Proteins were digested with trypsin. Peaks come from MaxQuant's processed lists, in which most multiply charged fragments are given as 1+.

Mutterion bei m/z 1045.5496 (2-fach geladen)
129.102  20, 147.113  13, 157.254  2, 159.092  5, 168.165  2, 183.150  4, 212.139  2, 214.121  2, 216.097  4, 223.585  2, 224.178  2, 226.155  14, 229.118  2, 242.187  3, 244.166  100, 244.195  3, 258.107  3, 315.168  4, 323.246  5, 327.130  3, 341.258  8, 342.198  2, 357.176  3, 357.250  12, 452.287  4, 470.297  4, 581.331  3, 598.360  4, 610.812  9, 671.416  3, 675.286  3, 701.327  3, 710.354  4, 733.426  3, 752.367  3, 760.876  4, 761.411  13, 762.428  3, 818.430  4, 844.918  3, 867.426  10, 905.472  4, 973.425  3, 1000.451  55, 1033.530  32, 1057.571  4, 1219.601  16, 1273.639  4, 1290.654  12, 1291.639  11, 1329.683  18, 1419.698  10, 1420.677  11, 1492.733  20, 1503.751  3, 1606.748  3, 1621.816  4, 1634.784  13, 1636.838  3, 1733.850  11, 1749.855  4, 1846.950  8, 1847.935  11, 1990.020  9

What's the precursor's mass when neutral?
Taking the proton mass 1.00728 off the m/z and then multiplying by 2 gives 2089.085 Da.

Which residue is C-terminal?
K, lysine.

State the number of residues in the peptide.
18 residues long.

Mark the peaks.
- 147.113: y1+ +K
- 244.166: y2+ +P
- 357.250: y3+ +I
- 671.416: y6+ +TNV
- 1057.571: y9+ +WAE
- 1329.683: y12+ +GSQ
- 1492.733: y13+ +Y
- 1749.855: y15+ +EQ
- 242.187: b2+ +KL
- 341.258: b3+ +V
- 470.297: b4+ +E
- 598.360: b5+ +Q
- 761.411: b6+ +Y
- 818.430: b7+ +G
- 905.472: b8+ +S
- 1033.530: b9+ +Q
- 1219.601: b10+ +W
- 1290.654: b11+ +A
- 1419.698: b12+ +E
- 710.354: b12++
- 760.876: b13++ +T
- 1634.784: b14+ +N
- 1733.850: b15+ +V
- 867.426: b15++
- 1846.950: b16+ +I
- 129.102: y1-H2O+
- 226.155: y2-H2O+
- 224.178: b2-H2O+
- 323.246: b3-H2O+
- 452.287: b4-H2O+
- 581.331: b5-NH3+
- 1273.639: b11-NH3+
- 752.367: b13-NH3++
- 733.426: a6+
- 214.121: internal NV
- 216.097: internal SQ
- 229.118: internal VE
- 258.107: internal EQ
- 315.168: internal TNV
- 357.176: internal VEQ
- 159.092: immonium W

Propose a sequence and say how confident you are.
KLVEQYGSQWAETNVIPK 0.99

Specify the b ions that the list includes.
b2, b3, b4, b5, b6, b7, b8, b9, b10, b11, b12, b13, b14, b15 and b16.

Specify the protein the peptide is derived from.
Protein phosphatase PP2A regulatory subunit A (LOC118270367, A0A9R0D6C8, Spodoptera frugiperda), residues 470 to 487 (not unique: other genes encoding it, 2).

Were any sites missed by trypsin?
1 altogether: after K1.